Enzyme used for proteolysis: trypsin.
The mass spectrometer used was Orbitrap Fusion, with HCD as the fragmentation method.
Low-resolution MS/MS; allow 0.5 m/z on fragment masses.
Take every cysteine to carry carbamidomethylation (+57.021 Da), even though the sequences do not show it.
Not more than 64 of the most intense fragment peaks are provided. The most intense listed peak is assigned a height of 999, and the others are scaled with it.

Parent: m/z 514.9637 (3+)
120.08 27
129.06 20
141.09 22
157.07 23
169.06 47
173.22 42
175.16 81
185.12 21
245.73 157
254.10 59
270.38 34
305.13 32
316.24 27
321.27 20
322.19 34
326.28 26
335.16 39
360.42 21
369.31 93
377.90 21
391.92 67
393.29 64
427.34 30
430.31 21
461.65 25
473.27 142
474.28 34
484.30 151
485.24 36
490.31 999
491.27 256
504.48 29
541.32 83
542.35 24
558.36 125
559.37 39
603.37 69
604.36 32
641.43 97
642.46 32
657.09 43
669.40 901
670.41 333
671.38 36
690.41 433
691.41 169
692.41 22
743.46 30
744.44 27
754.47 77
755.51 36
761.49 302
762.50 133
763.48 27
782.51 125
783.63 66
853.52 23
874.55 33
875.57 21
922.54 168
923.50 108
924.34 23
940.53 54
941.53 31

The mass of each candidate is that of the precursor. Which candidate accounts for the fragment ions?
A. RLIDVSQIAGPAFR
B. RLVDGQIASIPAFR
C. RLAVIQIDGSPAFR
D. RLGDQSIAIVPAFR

The peptide is RLVDGQIASIPAFR (B).

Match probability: 99%
What each peak is: 490.31 y4; 669.40 b6; 690.41 y6; 670.41 b6 M+1; 761.49 y7; 491.27 y4 M+1; 691.41 y6 M+1; 922.54 b9-H2O; 245.73 y4²⁺; 484.30 b4; 473.27 y4-NH3; 762.50 y7 M+1; 782.51 b7; 923.50 b9-H2O M+1; 641.43 a6; 369.31 b3; 541.32 b5; 175.16 y1; 603.37 y5; 391.92 b7²⁺; 783.63 b7 M+1; 393.29 y3; 940.53 b9; 485.24 b4 M+1; 322.19 y2; 474.28 y4-NH3 M+1; 874.55 y8; 604.36 y5 M+1; 941.53 b9 M+1; 743.46 y7-H2O; 427.34 b8²⁺; 120.08 imm. F; 542.35 b5 M+1; 853.52 b8; 875.57 y8 M+1; 185.12 b3²⁺